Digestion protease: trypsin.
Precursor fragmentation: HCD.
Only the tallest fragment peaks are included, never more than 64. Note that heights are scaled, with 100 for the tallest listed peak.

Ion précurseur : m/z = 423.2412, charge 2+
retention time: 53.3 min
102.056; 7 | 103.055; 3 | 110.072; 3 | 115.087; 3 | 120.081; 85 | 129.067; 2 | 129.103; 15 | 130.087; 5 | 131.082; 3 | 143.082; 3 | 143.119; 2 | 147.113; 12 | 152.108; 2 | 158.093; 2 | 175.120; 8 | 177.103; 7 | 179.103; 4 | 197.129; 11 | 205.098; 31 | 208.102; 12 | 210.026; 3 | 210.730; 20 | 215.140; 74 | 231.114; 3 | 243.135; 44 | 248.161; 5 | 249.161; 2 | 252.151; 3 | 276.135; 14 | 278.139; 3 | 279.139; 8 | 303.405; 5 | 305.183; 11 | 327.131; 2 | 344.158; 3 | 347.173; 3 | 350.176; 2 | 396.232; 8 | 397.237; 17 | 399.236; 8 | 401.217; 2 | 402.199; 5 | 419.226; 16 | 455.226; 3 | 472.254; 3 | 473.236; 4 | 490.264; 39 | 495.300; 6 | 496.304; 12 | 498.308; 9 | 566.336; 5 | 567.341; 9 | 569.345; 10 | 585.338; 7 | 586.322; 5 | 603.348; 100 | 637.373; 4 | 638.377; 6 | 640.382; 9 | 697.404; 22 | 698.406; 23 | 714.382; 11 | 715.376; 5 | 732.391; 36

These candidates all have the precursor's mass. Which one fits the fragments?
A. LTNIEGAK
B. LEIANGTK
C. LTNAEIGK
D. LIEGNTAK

B.

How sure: 99%
Peak annotations:
102.056 → imm(E)
129.103 → y1-H2O
130.087 → y1-NH3
147.113 → y1
215.140 → a2
243.135 → b2
248.161 → y2
305.183 → y3
344.158 → internal ANGT
401.217 → y4-H2O
402.199 → y4-NH3
419.226 → y4
472.254 → y5-H2O
473.236 → y5-NH3
490.264 → y5
585.338 → y6-H2O
586.322 → y6-NH3
603.348 → y6
714.382 → y7-H2O
732.391 → y7